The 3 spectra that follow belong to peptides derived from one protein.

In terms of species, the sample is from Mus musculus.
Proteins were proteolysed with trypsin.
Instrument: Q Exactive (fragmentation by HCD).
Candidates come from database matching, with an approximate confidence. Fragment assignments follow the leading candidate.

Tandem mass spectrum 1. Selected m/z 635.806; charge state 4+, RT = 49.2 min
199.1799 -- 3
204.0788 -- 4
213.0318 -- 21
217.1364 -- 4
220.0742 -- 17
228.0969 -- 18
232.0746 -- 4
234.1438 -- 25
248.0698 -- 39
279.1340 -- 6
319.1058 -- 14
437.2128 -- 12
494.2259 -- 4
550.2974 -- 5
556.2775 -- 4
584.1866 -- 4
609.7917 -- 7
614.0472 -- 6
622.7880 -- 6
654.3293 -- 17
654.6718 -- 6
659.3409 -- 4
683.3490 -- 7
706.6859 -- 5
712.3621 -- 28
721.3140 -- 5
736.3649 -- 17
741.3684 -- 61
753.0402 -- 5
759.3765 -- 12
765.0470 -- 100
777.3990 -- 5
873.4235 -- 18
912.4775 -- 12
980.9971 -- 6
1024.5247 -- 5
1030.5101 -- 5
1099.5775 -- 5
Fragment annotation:
mz,ion
234.1438,y2
494.2259,y4
736.3649,y5
873.4235,y6
437.2128,y6^2
1099.5775,y8
550.2974,y8^2
912.4775,y14^2
980.9971,y15^2
654.3293,y15^3
1024.5247,y16^2
683.3490,y16^3
712.3621,y17^3
741.3684,y18^3
556.2775,y18^4
765.0470,y19^3
614.0472,y20^4
248.0698,b2
319.1058,b3
721.3140,b13^2
220.0742,a2
204.0788,internal-C[+57.0215]A-CO
232.0746,internal-C[+57.0215]A
Possible identities: {"SC[+57.0215]ASSSHENRPLDLLHK[+114.0429]MESK": "99%"}

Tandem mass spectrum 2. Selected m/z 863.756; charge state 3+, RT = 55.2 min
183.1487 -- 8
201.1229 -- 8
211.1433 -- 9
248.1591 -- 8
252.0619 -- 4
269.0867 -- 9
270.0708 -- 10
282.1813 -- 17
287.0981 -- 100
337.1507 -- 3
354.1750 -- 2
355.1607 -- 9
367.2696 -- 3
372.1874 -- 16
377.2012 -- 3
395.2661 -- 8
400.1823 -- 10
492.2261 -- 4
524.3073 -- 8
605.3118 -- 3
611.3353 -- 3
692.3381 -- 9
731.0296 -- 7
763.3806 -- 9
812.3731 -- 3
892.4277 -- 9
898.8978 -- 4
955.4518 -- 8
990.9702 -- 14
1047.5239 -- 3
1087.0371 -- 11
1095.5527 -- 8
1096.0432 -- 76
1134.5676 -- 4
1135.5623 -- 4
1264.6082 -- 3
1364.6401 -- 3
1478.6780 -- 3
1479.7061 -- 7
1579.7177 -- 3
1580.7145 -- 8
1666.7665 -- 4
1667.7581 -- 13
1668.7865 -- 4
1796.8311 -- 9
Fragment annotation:
mz,ion
248.1591,y2
377.2012,y3
492.2261,y4
605.3118,y5
692.3381,y6
763.3806,y7
892.4277,y8
1134.5676,y9
1364.6401,y11
1478.6780,y12
1579.7177,y13
1666.7665,y14
1095.5527,y19^2
287.0981,b3
400.1823,b4
1087.0371,y19-NH3^2
269.0867,b3-H2O
270.0708,b3-NH3
372.1874,a4
183.1487,internal-IP-CO
201.1229,internal-SL
211.1433,internal-IP
282.1813,internal-PLA
395.2661,internal-IPLA
524.3073,internal-PLALE
611.3353,internal-PLALES
1135.5623,y9+i
Possible identities: {"GNDIPLALESTNTEK[+114.0429]EASLDETK": "99%"}

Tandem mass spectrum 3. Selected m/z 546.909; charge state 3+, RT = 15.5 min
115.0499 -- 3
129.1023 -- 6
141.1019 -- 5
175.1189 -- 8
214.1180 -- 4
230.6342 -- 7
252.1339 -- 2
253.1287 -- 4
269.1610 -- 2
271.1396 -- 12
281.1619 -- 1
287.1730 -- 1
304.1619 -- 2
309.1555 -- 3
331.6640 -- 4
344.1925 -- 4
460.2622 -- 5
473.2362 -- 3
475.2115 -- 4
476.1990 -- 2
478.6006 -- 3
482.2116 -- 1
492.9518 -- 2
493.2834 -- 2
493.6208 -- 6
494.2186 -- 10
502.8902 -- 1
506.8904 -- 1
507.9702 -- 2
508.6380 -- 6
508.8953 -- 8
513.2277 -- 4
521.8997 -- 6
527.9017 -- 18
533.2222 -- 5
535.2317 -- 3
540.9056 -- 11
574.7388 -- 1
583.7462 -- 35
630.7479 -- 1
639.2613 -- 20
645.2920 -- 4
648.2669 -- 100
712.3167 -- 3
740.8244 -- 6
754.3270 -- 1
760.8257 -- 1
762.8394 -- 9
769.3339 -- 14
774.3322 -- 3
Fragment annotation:
mz,ion
175.1189,y1
304.1619,y2
460.2622,y3
230.6342,y3^2
331.6640,y5^2
476.1990,y7^2
533.2222,y8^2
583.7462,y9^2
648.2669,y10^2
769.3339,y11^2
513.2277,y11^3
344.1925,b2
473.2362,b3
645.2920,y5-NH3
774.3322,y6-NH3
574.7388,y9-H2O^2
639.2613,y10-H2O^2
760.8257,y11-NH3^2
540.9056,precursor-H2O^3
Possible identities: {"TK[+114.0429]ETNC[+57.0215]ESDRER": "99%"}

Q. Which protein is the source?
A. E3 ubiquitin-protein ligase HUWE1 (Huwe1, Q7TMY8).